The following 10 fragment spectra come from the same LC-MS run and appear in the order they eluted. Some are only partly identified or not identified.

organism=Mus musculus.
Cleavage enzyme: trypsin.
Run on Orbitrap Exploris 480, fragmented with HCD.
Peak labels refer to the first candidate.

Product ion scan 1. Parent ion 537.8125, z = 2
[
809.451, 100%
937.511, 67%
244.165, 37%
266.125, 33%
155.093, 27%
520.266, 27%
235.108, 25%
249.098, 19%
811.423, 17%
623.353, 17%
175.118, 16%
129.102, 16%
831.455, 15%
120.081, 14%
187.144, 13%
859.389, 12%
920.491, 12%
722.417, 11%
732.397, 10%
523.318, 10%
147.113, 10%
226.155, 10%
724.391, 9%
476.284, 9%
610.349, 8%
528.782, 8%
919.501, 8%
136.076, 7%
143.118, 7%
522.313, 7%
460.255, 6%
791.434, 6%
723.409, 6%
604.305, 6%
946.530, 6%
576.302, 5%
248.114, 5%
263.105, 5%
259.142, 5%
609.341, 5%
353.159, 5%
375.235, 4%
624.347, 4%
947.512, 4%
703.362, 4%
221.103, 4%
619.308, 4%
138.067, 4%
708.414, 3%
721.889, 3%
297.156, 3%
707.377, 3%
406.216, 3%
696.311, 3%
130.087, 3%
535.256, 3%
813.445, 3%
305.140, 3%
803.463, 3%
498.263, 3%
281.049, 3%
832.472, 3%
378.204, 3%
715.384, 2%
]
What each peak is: 244.165 y2, 129.102 y1-H2O, 831.455 b7, 732.397 b6, 147.113 y1, 226.155 b2, 136.076 immonium Y, 946.530 y8, 619.308 b5, 130.087 y1-NH3, 813.445 b7-H2O, 803.463 a7
Assignment: KPETYLVPK
Certainty: 0.90
Other possibilities: none
Formula: C51H83N11O14; Theoretical neutral mass: 1073.6121 Da; Backbone bonds with an ion: 6 of 8; Protein: Neutrophil cytosol factor 1 (Ncf1, Q09014); Protein positions: 135-143; Protein's organism: Mus musculus

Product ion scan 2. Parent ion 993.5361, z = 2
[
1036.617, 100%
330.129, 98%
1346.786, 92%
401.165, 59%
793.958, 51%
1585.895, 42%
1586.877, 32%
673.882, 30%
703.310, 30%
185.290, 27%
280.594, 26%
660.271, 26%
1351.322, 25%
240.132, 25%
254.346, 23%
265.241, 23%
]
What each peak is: 1036.617 y10, 330.129 b3, 1346.786 y14, 401.165 b4, 1585.895 y17, 673.882 y14++, 240.132 int(AAP)
Assignment: (ac)-SEAAPAAPAAAPPAEKAPAKK
Certainty: 0.60
Other possibilities: other (0.40)

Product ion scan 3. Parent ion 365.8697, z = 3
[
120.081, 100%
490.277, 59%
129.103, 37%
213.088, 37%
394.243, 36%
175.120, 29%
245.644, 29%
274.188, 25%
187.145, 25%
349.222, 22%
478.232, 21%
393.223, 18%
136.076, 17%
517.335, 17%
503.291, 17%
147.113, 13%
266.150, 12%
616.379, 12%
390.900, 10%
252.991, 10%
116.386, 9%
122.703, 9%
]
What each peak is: 120.081 immonium F, 490.277 y4, 213.088 int(PD), 394.243 b4, 175.120 y1, 245.644 y4++, 478.232 int(PPAPD), 393.223 y3, 266.150 int(PPA)
Assignment: KPPAPDPFAR
Certainty: 0.90
Other possibilities: none
Formula: C51H78N14O13; Theoretical neutral mass: 1094.5873 Da; Backbone bonds with an ion: 4 of 9; Protein: Rho-associated protein kinase 2 (Rock2, P70336); Protein positions: 1351-1360; Protein's organism: Mus musculus

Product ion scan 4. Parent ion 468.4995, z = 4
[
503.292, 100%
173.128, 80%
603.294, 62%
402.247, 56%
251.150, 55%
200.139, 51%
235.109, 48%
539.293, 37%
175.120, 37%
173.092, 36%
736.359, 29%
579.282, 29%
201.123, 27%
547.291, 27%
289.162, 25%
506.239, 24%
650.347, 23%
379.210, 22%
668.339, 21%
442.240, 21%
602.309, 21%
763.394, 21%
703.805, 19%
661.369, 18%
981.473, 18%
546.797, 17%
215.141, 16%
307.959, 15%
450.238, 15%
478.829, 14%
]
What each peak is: 503.292 y4, 402.247 y3, 251.150 b2, 175.120 y1, 289.162 y2, 379.210 b3, 602.309 b12-H2O++, 546.797 b11++
Assignment: LHQALKGAGTDEFTLNR
Certainty: 0.99
Other possibilities: none
Formula: C81H131N25O26; Theoretical neutral mass: 1869.9697 Da; Backbone bonds with an ion: 7 of 16; Protein: Annexin A3 (Anxa3, O35639); Protein positions: 258-274; Protein's organism: Mus musculus

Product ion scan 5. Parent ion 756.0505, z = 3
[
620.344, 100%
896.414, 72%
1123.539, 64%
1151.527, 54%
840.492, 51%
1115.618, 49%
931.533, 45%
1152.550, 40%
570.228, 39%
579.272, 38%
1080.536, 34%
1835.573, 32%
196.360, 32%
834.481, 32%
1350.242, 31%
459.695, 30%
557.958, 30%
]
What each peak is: 620.344 y5, 896.414 b8, 1123.539 a11, 1151.527 b11, 1115.618 y10, 931.533 y8, 834.481 y7
Assignment: EASRPPEEPSAPSPTLPTQFK
Certainty: 0.90
Other possibilities: none
Formula: C100H156N26O34; Theoretical neutral mass: 2265.1277 Da; Backbone bonds with an ion: 5 of 20; Protein: Negative elongation factor A (Nelfa, Q8BG30); Protein positions: 351-371; Protein's organism: Mus musculus

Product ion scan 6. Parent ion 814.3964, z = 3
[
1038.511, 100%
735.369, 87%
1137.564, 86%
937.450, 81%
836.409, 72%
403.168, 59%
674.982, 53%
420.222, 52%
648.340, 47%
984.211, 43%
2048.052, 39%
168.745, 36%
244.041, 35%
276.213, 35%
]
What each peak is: 1038.511 y10, 735.369 y7, 1137.564 y11, 937.450 y9, 836.409 y8, 403.168 b3-NH3, 420.222 y4, 648.340 y6
Assignment: QQYLQDLATNEVTTTSLDSASR
Certainty: 0.90
Other possibilities: none
Formula: C101H165N29O41; Theoretical neutral mass: 2440.1718 Da; Backbone bonds with an ion: 7 of 21; Protein: Signal-induced proliferation-associated protein 1 (Sipa1, P46062); Protein positions: 528-549; Protein's organism: Mus musculus

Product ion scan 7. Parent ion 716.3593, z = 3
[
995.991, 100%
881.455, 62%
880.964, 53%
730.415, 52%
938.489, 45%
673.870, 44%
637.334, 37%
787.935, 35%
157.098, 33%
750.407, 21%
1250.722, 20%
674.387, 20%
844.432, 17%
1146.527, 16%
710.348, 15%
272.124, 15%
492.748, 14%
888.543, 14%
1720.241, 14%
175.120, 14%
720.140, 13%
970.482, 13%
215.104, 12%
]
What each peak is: 995.991 y17++, 880.964 y15++, 730.415 y12++, 938.489 y16++, 673.870 y11++, 637.334 y5, 787.935 y13++, 157.098 b2, 750.407 y6, 710.348 precursor-H2O+++, 272.124 b3, 175.120 y1, 215.104 int(VD)
Assignment: GVDDGEDIPRETLIGIYER
Certainty: 0.99
Other possibilities: none
Formula: C92H147N25O34; Theoretical neutral mass: 2146.0542 Da; Backbone bonds with an ion: 9 of 18; Protein: IQ motif and SEC7 domain-containing protein 1 (Iqsec1, Q8R0S2); Protein positions: 686-704; Protein's organism: Mus musculus

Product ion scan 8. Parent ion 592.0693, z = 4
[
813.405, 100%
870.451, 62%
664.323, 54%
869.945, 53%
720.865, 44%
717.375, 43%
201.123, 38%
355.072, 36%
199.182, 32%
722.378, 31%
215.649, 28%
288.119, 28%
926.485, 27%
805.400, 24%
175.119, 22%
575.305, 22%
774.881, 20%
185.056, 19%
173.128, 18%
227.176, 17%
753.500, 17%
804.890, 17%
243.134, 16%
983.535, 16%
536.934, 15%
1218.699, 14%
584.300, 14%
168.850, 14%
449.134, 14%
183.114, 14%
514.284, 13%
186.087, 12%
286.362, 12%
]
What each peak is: 813.405 y14++, 870.451 y15++ isotope, 664.323 y11++, 869.945 y15++, 720.865 y12++, 201.123 b2, 199.182 int(LL-CO), 722.378 y19+++, 215.649 y3++, 288.119 int(SAE), 926.485 y16++, 175.119 y1, 173.128 a2, 227.176 int(LL), 804.890 y14-NH3++, 243.134 int(EL), 183.114 b2-H2O, 514.284 b5, 186.087 int(GQ)
Assignment: LSAELLLGQLNTEHTEADVRR
Certainty: 0.90
Other possibilities: none
Formula: C100H169N31O35; Theoretical neutral mass: 2364.2397 Da; Backbone bonds with an ion: 8 of 20; Protein: TGF-beta-activated kinase 1 and MAP3K7-binding protein 1 (Tab1, Q8CF89); Protein positions: 84-104; Protein's organism: Mus musculus

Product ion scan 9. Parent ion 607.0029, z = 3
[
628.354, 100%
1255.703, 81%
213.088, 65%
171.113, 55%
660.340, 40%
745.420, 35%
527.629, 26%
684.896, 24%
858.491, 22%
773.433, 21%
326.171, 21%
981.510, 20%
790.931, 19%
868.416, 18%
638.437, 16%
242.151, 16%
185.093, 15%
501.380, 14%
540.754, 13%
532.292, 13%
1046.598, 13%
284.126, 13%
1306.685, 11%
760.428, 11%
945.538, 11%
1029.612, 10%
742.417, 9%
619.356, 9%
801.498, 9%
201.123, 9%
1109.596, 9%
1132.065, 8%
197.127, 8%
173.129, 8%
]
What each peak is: 660.340 b6, 745.420 y6, 858.491 y7, 773.433 b7, 532.292 b4, 1046.598 y9, 945.538 y8
Assignment: RIDFAGLTSLNELEIK
Certainty: 0.90
Other possibilities: none
Formula: C81H135N21O26; Theoretical neutral mass: 1817.9887 Da; Backbone bonds with an ion: 6 of 15; Protein: Toll-like receptor 2 (Tlr2, Q9QUN7); Protein positions: 167-182; Protein's organism: Mus musculus

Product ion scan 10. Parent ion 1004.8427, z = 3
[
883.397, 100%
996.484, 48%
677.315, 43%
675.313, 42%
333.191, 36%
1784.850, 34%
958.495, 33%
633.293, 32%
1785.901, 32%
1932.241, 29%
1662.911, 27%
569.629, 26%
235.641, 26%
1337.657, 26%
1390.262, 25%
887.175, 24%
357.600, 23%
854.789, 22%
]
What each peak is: 883.397 y7, 996.484 y8, 677.315 b7, 675.313 int(PWYLD), 333.191 y2, 958.495 b10, 633.293 y5, 1337.657 y11
Assignment: QVTGSGFPAILSAPWYLDLISYGQDWK
Certainty: 0.90
Other possibilities: none
Formula: C143H206N32O40; Theoretical neutral mass: 3011.5069 Da; Backbone bonds with an ion: 7 of 26; Protein: Beta-hexosaminidase subunit beta (Hexb, P20060); Protein positions: 414-440; Protein's organism: Mus musculus